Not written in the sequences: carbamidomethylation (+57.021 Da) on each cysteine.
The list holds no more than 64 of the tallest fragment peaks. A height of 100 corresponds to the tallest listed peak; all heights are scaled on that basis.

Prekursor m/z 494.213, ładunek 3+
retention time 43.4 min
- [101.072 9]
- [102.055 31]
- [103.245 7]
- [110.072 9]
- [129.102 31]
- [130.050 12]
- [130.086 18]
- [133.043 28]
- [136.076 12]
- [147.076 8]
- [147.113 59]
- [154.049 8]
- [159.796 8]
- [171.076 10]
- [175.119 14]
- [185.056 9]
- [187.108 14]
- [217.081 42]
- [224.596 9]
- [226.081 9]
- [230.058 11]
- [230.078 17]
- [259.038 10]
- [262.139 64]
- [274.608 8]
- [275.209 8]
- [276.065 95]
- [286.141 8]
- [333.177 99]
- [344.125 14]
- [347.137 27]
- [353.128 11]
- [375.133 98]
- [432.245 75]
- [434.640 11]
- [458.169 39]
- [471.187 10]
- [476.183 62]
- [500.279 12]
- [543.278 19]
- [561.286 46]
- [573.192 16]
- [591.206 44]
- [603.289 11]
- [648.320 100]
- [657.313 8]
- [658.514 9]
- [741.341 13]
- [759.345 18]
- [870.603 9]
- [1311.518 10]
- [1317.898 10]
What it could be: {"CDVTDNQSEVADK": "near certain, 99%"}
Molecular formula: C57H93N17O27S | Explained intensity: 79% | Protein: Nuclear pore complex protein Nup93 (NUP93, Q8N1F7) | Protein's organism: Homo sapiens
What each peak is:
- immonium Q, 101.072
- immonium E, 102.055
- y1-H2O, 129.102
- y1-NH3, 130.086
- a1, 133.043
- y1, 147.113
- internal TD, 217.081
- internal DN, 230.078
- y2, 262.139
- b2, 276.065
- internal VAD, 286.141
- y3, 333.177
- a3, 347.137
- b3, 375.133
- y4, 432.245
- b4-H2O, 458.169
- b4, 476.183
- y5-H2O, 543.278
- y5, 561.286
- b5-H2O, 573.192
- b5, 591.206
- y11^2+, 603.289
- y6, 648.320
- y7-NH3, 759.345

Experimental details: The analysed material came from Homo sapiens. Experimental condition: material: colorectal tissue, microdissected cells (FFPE); clinical group: cancer. Digest: trypsin. Method used for fragmentation: HCD.